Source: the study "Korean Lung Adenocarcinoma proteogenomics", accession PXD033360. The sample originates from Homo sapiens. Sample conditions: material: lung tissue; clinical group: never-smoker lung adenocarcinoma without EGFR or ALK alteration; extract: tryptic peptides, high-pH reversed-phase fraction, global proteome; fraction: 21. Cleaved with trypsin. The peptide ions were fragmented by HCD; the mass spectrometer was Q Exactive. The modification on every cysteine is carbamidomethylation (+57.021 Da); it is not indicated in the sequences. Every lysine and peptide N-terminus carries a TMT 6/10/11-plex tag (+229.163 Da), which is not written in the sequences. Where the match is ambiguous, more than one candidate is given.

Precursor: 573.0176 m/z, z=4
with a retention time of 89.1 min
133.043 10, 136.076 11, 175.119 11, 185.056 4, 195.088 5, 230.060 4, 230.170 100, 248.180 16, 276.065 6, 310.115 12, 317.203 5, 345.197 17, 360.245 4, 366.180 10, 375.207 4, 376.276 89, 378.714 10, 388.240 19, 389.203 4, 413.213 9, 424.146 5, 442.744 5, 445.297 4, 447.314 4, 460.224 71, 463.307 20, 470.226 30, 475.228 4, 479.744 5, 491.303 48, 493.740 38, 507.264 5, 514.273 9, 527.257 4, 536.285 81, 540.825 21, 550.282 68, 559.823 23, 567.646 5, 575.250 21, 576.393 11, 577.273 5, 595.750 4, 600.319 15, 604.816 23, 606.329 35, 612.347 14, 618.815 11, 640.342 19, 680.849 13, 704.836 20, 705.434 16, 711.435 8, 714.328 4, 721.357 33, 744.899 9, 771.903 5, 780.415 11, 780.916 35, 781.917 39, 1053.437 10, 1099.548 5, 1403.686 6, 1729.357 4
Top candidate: DDDRTPGLHGDCDDDK [high]
Modifications: only the fixed ones
Elemental formula: C86[13C]8H147N25[15N]2O37S
Matched intensity: 56%
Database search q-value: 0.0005
Protein match: Zinc finger protein-like 1 (ZFPL1, O95159)
Protein positions: 219-234
Observed mass: 2288.041 Da
Fragment assignments:
230.170  whole tag
376.276  y1
460.224  b2
550.282  b8^2+
491.303  y2
493.740  b7^2+
606.329  y3
721.357  y4
470.226  b11^3+
575.250  b3
704.836  b11^2+
345.197  b1
310.115  internal-HGD
618.815  b9^2+
133.043  immonium C(cam)
366.180  b4^2+
1053.437  y7
276.065  internal-DC
317.203  a1
195.088  internal-HG
1099.548  b8
577.273  internal-PGLHGD
714.328  b4-NH3
595.750  y8^2+